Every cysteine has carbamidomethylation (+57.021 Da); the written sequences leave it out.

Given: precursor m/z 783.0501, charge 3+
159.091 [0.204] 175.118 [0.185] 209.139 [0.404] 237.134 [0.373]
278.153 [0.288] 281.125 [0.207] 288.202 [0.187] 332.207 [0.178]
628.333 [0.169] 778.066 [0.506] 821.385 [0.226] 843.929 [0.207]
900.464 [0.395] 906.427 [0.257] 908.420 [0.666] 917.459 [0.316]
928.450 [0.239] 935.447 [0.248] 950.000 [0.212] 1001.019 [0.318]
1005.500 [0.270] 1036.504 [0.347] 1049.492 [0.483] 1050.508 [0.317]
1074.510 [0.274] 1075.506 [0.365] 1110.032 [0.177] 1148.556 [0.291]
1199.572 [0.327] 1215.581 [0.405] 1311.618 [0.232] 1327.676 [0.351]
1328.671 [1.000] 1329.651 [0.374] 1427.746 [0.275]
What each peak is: 278.153 (y2 +MK) | 821.385 (y6) | 908.420 (y7 +S) | 1036.504 (y8 +K) | 1199.572 (y9 +Y) | 928.450 (y15++) | 1074.510 (y17++ +YE) | 1110.032 (y18++ +A) | 935.447 (b8) | 1049.492 (b9 +N) | 1148.556 (b10 +V) | 1311.618 (b11 +Y) | 159.091 (immonium W)
Leading candidate: KAYELQSDNVYKSDLEWMK
Reliability: very high
Mods: none
Matched intensity: 36%
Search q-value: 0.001
Species: Mus musculus
Precursor neutral mass: 2346.128 Da

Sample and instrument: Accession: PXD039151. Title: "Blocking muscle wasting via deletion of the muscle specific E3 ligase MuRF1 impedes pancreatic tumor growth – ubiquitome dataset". The sample analysed here came from Mus musculus. Sample conditions: material: tibialis anterior muscle (pooled); extract: diGly (K-ε-GG) ubiquitin remnant peptide enrichment. Proteins were digested with trypsin. Measured on Orbitrap Fusion Lumos (HCD).